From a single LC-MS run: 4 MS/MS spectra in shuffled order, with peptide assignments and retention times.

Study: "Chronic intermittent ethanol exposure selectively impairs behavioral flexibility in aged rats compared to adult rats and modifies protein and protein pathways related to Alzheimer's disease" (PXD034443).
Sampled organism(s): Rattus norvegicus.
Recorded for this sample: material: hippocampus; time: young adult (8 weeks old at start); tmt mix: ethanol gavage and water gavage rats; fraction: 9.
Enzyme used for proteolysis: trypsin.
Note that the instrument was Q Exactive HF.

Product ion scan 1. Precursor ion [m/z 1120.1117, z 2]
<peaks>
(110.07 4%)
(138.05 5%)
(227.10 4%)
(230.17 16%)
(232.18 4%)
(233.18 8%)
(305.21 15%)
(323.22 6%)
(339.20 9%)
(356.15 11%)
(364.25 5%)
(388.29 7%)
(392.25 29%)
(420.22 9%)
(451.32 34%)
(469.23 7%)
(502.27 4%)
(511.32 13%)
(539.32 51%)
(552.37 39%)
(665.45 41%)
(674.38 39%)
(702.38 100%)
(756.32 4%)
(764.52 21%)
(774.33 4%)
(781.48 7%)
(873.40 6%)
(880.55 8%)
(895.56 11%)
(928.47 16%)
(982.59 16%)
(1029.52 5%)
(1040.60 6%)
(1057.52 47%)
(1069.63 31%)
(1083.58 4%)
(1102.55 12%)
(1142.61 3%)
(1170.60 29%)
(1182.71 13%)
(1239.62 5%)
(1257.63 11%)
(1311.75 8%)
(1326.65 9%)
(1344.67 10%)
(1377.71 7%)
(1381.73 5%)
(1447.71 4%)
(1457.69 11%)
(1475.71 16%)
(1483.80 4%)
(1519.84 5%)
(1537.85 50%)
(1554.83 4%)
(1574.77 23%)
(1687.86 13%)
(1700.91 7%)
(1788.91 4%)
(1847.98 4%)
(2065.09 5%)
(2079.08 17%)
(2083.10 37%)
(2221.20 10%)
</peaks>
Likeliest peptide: [TMTpro]-SFYPEEISSMVLTK[TMTpro]
Assignment confidence: secure
Fragment ions:
int PE	227.10
intact tag	305.21
int PEE	356.15
a1	364.25
b1	392.25
y1	451.32
int PEEI	469.23
a2	511.32
b2	539.32
y2	552.37
y3	665.45
a3	674.38
b3	702.38
y4	764.52
y5	895.56
b5	928.47
y6	982.59
a6	1029.52
b6	1057.52
y7	1069.63
a7	1142.61
b7	1170.60
y8	1182.71
b8-H2O	1239.62
b8	1257.63
y9	1311.75
b9-H2O	1326.65
b9	1344.67
a10	1447.71
b10-H2O	1457.69
b10	1475.71
y11-H2O	1519.84
y11	1537.85
b11	1574.77
b12	1687.86
y12	1700.91
b13	1788.91
y13	1847.98
Elution time: 99.7 minutes

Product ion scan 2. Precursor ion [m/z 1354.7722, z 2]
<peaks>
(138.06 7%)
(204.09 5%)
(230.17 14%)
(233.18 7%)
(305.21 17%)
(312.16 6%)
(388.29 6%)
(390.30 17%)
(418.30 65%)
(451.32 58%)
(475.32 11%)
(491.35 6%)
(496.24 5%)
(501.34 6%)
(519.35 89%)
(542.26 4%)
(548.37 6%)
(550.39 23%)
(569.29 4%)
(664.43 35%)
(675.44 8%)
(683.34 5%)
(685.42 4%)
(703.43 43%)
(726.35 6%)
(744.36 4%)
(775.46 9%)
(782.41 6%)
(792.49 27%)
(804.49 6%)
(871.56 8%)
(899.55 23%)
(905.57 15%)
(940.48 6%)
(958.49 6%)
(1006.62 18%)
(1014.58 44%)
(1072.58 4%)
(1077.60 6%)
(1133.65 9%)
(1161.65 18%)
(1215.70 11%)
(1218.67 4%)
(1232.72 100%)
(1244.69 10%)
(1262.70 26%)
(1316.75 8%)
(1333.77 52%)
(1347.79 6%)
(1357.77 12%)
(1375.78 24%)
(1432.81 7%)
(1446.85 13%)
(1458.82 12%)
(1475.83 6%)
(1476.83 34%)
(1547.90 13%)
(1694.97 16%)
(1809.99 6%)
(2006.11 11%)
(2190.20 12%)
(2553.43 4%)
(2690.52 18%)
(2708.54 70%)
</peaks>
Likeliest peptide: [TMTpro]-LTPSPVDFTITPETLQNVK[TMTpro]
Assignment confidence: secure
Fragment ions:
intact tag	305.21
int PVD	312.16
a1	390.30
b1	418.30
y1	451.32
a2	491.35
int PSPVD	496.24
b2-H2O	501.34
b2	519.35
y2	550.39
int PETLQ	569.29
y3	664.43
a4	675.44
int PETLQN	683.34
b4-H2O	685.42
b4	703.43
y4-NH3	775.46
y4	792.49
a6	871.56
b6	899.55
y5	905.57
y6	1006.62
b7	1014.58
a8	1133.65
b8	1161.65
y8-NH3	1215.70
y8	1232.72
b9-H2O	1244.69
b9	1262.70
y9-NH3	1316.75
y9	1333.77
a10	1347.79
b10-H2O	1357.77
b10	1375.78
y10	1446.85
b11-H2O	1458.82
b11	1476.83
y11	1547.90
y12	1694.97
y13	1809.99
y15	2006.11
y17	2190.20
p	2708.54
Elution time: 102.2 minutes

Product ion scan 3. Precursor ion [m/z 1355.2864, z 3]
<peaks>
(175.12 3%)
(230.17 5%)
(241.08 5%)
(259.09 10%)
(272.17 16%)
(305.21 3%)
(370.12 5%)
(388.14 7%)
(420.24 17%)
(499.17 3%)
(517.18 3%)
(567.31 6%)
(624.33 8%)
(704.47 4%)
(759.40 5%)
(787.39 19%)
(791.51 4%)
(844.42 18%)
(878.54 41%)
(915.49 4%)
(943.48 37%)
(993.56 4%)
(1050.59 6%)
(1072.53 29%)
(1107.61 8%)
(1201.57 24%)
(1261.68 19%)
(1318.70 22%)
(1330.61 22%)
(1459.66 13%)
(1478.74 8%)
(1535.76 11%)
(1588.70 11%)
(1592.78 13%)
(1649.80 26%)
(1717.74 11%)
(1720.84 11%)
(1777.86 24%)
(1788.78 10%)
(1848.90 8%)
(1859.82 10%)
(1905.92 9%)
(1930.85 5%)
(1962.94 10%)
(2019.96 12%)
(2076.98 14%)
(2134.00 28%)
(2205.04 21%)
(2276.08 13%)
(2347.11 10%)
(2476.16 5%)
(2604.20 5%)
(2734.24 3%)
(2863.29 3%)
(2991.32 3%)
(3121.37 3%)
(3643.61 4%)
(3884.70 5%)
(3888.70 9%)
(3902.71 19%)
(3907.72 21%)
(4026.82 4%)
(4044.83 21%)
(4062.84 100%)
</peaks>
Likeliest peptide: [TMTpro]-DFGYGVEEEEEEAAAGGGGGAGAGGGC[Carbamidomethyl]GPGGGDSSK[TMTpro]PR
Assignment confidence: secure
Fragment ions:
y1	175.12
int EE-H2O	241.08
int EE	259.09
y2	272.17
intact tag	305.21
int EEE-H2O	370.12
int EEE	388.14
b1	420.24
int EEEE	517.18
b2	567.31
b3	624.33
y3	704.47
a4	759.40
b4	787.39
y4	791.51
b5	844.42
y5	878.54
a6	915.49
b6	943.48
y6	993.56
y7	1050.59
b7	1072.53
y8	1107.61
b8	1201.57
y10	1261.68
y11	1318.70
b9	1330.61
b10	1459.66
y12	1478.74
y13	1535.76
b11	1588.70
y14	1592.78
y15	1649.80
b12	1717.74
y16	1720.84
y17	1777.86
b13	1788.78
y18	1848.90
b14	1859.82
y19	1905.92
b15	1930.85
y20	1962.94
y21	2019.96
y22	2076.98
y23	2134.00
y24	2205.04
y25	2276.08
y26	2347.11
y27	2476.16
y29	2734.24
y30	2863.29
y32	3121.37
Elution time: 66.6 minutes

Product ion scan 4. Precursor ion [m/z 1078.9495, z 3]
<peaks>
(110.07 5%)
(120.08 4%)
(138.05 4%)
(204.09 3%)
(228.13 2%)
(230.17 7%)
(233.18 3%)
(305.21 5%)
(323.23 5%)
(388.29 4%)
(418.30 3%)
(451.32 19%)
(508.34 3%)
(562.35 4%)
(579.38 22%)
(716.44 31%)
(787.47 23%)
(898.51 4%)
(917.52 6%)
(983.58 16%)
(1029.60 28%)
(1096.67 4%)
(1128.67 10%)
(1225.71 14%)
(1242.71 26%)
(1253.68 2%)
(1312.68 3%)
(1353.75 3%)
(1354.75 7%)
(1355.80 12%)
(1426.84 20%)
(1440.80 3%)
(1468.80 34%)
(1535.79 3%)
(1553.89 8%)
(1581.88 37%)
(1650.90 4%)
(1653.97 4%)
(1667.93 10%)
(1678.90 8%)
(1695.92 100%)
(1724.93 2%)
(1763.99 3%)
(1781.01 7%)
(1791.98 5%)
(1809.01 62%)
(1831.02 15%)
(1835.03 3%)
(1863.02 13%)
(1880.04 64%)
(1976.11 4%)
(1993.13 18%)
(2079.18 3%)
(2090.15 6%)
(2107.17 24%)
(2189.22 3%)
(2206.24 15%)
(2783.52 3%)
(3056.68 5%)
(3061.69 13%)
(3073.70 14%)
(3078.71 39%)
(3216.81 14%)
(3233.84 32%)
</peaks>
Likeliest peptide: [TMTpro]-MK[TMTpro]DLEENLNIAINVIEAHQK[TMTpro]
Assignment confidence: secure
Fragment ions:
imm H	110.07
int NL	228.13
intact tag	305.21
y1	451.32
y2-NH3	562.35
y2	579.38
y3	716.44
y4	787.47
y5-H2O	898.51
b3	983.58
y6	1029.60
b4	1096.67
y7	1128.67
b5	1225.71
y8	1242.71
b6	1354.75
y9	1355.80
y10	1426.84
a7	1440.80
b7	1468.80
a8	1553.89
b8	1581.88
y12	1653.97
a9	1667.93
b9-NH3	1678.90
b9	1695.92
a10	1781.01
b10-NH3	1791.98
b10	1809.01
b11-NH3	1863.02
b11	1880.04
b12-NH3	1976.11
b12	1993.13
a13	2079.18
b13-NH3	2090.15
b13	2107.17
b14-NH3	2189.22
b14	2206.24
Elution time: 100.1 minutes